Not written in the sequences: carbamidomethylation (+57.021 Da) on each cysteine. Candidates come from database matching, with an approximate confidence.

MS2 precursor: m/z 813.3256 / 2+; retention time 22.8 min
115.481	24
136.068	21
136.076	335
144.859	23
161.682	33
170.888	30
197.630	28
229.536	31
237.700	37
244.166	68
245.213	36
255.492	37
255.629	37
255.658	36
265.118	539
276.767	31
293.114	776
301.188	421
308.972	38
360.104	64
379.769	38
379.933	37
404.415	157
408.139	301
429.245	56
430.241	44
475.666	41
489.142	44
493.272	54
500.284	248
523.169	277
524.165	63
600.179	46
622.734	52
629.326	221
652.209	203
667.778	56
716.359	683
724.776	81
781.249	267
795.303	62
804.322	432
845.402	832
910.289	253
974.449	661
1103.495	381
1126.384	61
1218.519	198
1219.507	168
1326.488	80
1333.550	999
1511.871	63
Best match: YEDDEEESEAQGPK, probability 0.99
Calculated mass: 1624.6377 Da | Matched intensity: 84% | Taxon: Homo sapiens | Observed mass: 1624.637 Da | Stretches of unproven order: Y1-E2, P13-K14
Explained peaks:
136.076  immonium Y
244.166  y2
265.118  a2
293.114  b2
301.188  y3
360.104  int(EDD)
408.139  b3
429.245  y4
500.284  y5
523.169  b4
629.326  y6
652.209  b5
716.359  y7
781.249  b6
804.322  parent-H2O++
845.402  y8
910.289  b7
974.449  y9
1103.495  y10
1126.384  b9
1218.519  y11
1333.550  y12

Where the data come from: The biological source of the sample is Homo sapiens. Fragmentation was carried out by HCD.